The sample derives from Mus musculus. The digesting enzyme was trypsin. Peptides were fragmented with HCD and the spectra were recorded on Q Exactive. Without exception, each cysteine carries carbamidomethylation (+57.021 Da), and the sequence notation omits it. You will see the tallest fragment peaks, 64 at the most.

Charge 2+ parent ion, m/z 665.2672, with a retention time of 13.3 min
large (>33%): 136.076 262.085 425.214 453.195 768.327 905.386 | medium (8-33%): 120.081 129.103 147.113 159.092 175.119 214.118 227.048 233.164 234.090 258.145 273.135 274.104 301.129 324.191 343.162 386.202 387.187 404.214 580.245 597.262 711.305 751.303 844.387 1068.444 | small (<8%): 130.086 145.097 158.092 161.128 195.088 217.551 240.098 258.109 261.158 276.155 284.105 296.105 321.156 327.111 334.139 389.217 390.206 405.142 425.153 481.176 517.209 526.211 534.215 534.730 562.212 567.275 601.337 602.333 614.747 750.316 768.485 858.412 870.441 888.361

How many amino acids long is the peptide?
Peptide length = 11 residues.

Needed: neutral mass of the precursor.
A neutral mass of 1328.520 Da follows from (m/z − 1.00728) × 2.

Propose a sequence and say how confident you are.
TCYHGNGDSYR
Chance of being right: 99%

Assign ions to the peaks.
mz,ion
175.12,y1
425.21,y3
597.26,y5
711.31,y6
768.33,y7
905.39,y8
453.20,y8²⁺
1068.44,y9
534.73,y9²⁺
614.75,y10²⁺
262.09,b2
425.15,b3
562.21,b4
158.09,y1-NH3
321.16,y2-NH3
750.32,y7-H2O
751.30,y7-NH3
888.36,y8-NH3
526.21,y9-NH3²⁺
234.09,a2
534.22,a4
195.09,int(HG)
273.14,int(YH-CO)
301.13,int(YH)
136.08,Y immonium